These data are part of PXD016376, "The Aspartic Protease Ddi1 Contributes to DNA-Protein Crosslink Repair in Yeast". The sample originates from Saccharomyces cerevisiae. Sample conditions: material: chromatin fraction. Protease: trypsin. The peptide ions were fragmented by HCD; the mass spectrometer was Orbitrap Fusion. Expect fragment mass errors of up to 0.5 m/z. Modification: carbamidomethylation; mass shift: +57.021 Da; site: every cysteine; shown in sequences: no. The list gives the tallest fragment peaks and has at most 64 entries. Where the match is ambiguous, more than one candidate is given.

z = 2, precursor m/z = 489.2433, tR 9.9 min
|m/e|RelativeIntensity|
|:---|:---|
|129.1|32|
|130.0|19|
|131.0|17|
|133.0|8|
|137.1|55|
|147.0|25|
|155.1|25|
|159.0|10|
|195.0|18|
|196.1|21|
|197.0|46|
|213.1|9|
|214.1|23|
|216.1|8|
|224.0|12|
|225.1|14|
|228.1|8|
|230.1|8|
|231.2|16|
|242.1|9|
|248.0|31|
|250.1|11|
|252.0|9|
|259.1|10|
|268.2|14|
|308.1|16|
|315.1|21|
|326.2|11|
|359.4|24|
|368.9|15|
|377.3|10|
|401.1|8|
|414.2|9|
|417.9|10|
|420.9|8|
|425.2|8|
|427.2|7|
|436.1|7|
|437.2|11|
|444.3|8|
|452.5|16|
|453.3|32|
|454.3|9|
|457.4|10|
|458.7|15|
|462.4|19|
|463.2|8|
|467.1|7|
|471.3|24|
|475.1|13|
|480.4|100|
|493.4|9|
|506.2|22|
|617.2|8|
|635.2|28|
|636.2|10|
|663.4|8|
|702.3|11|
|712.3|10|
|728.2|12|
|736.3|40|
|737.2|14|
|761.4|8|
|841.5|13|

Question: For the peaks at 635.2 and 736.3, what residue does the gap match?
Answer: Peak-to-peak difference 101.1; matches threonine (T), residue mass 101.0.

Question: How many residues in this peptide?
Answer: It has 8 residues.

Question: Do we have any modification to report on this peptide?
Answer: No reportable modification.

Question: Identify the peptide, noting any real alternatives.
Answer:
1. QLTEEETK | 99%

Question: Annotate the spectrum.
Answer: y1-H2O at 129.1; y1 at 147.0; a2 at 214.1; b2-H2O at 224.0; b2-NH3 at 225.1; y2-H2O at 230.1; b2 at 242.1; y2 at 248.0; a3 at 315.1; b3-NH3 at 326.2; y3 at 377.3; y7 2+ at 425.2; prec-H2O 2+ at 480.4; y4 at 506.2; y5-H2O at 617.2; y5 at 635.2; y5 isotope at 636.2; y6 at 736.3; y6 isotope at 737.2

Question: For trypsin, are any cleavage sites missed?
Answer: None were missed.

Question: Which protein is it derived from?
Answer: 60S ribosome subunit biogenesis protein NIP7 (NIP7, Q08962), residues 3 to 10.